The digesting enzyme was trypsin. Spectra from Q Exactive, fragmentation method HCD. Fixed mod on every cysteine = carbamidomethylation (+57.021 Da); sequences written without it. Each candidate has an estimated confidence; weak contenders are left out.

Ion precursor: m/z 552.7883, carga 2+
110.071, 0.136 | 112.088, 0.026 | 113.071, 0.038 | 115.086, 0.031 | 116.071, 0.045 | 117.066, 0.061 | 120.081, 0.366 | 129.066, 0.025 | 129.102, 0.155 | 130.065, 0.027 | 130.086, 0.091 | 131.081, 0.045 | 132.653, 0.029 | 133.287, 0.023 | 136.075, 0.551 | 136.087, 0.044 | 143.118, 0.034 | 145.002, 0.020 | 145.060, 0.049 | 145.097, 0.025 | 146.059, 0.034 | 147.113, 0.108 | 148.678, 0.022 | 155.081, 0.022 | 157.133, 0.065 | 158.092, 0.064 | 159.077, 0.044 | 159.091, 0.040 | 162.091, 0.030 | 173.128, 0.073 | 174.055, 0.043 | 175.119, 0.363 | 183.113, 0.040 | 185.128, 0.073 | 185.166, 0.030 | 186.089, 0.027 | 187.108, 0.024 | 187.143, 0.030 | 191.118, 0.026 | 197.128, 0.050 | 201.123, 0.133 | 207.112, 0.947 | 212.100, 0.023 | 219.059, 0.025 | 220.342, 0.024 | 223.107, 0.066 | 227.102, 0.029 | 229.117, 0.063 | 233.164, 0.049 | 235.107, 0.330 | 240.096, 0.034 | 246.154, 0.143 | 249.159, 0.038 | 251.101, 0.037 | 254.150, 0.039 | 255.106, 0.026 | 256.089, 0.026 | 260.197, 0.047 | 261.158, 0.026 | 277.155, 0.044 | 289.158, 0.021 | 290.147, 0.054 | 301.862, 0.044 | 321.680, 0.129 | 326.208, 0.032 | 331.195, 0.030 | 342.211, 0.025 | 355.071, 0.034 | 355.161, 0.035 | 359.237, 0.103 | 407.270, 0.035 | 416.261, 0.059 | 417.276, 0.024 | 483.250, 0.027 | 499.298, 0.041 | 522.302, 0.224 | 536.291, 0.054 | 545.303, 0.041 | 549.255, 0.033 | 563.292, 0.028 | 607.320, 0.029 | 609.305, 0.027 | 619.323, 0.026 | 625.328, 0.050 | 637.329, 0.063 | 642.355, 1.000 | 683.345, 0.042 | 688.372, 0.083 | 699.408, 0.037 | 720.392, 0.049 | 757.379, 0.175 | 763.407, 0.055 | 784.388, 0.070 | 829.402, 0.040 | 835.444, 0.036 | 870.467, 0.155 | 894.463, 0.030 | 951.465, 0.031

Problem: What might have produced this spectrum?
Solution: SFIDPEQLR
How sure: very strong, 99%
Lower-ranked matches: -

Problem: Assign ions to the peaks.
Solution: 175.12: y1, 416.26: y3, 545.30: y4, 642.36: y5, 321.68: y5^2, 757.38: y6, 870.47: y7, 235.11: b2, 158.09: y1-NH3, 625.33: y5-NH3, 207.11: a2, 201.12: int ID-CO, 227.10: int PE, 229.12: int ID, 233.16: int FI-CO, 261.16: int FI, 355.16: int PEQ, 112.09: immonium R-NH3, 120.08: immonium F

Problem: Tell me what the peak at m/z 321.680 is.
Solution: Peak at m/z 321.680, assigned y5^2: the last 5 residues (PEQLR), charge 2+.

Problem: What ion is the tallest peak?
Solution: m/z 642.355 represents y5, namely the last 5 residues (PEQLR), charge 1+.

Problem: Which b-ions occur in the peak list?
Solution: b2.